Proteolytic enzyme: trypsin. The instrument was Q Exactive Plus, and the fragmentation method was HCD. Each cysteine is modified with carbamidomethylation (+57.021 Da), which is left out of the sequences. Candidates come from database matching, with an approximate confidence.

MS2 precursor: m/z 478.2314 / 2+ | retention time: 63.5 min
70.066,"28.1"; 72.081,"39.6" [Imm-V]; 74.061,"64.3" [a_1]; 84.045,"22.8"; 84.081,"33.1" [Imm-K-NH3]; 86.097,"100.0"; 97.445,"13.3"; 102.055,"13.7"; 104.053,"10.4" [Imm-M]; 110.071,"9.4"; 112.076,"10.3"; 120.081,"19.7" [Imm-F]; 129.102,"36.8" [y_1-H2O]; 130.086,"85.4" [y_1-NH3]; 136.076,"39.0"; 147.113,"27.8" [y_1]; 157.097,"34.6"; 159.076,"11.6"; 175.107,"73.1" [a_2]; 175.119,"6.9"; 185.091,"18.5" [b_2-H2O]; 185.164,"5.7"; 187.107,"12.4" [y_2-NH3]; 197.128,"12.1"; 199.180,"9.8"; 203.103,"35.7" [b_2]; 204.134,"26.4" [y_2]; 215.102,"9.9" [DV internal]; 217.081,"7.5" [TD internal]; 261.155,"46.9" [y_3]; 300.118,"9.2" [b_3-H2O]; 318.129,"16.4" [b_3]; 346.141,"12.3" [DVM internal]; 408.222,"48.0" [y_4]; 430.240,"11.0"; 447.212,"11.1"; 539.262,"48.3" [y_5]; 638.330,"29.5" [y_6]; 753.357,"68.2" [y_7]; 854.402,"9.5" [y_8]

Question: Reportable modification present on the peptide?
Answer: No modifications to list.

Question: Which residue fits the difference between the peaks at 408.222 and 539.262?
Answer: The observed gap, 131.040, agrees with the residue mass of methionine (M), 131.040.

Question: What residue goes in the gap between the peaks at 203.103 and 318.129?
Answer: The difference is 115.026, which corresponds to aspartate (D), residue mass 115.027.

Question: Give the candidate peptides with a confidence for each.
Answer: TTDVMFGGK - high, 99%

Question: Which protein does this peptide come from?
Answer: S-adenosylhomocysteine hydrolase-like protein 1 (Ahcyl1, Q80SW1), residues 304 to 312.

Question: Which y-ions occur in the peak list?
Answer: y1, y2, y3, y4, y5, y6, y7 and y8.

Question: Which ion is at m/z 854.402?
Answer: m/z: 854.402 | Ion: y_8 | Description: the last 8 residues (TDVMFGGK), charge 1+

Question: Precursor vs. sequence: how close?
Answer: A theoretical m/z of 478.2313 puts the error at +0.2 ppm.